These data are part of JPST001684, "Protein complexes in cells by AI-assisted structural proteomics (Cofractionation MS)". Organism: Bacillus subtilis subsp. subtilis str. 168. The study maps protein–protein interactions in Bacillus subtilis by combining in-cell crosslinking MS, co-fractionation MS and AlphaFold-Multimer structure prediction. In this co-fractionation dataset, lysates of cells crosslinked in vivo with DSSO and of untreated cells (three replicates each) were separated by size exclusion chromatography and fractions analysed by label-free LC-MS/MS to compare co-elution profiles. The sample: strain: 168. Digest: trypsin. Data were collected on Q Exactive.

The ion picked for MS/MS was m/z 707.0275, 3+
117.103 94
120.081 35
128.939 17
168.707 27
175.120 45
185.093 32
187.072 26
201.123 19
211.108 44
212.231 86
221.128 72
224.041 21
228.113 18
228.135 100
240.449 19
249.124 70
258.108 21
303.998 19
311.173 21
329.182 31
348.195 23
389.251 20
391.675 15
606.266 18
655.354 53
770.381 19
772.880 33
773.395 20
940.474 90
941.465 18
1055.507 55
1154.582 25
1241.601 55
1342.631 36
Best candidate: VQTFVTTTSVDGIDHETLR
Match probability: 99%
Elemental formula: C91H147N25O33
Calculated monoisotopic mass: 2118.0593 Da
Precursor mass error: +0.6 ppm
Share of listed intensity explained: 62%
Backbone bonds with an ion: 11 of 18
Protein: DNA replication and repair protein RecF (recF, P05651)
Residues: 338-356
Species: Bacillus subtilis
Neutral mass: 2118.061 Da
Order not fixed by the main ion series: V1-Q2, F4-V5, G12-I13, H15-E16, T17-L18
Interpreted peaks: 175.120 = y1, 389.251 = y3, 655.354 = y5, 770.381 = y6, 940.474 = y8, 1055.507 = y9, 1154.582 = y10, 1241.601 = y11, 772.880 = y14++, 228.135 = b2, 329.182 = b3, 211.108 = b2-NH3, 311.173 = b3-H2O, 201.123 = int. VT, 221.128 = int. TF-CO, 249.124 = int. TF, 348.195 = int. TFV, 120.081 = Imm-F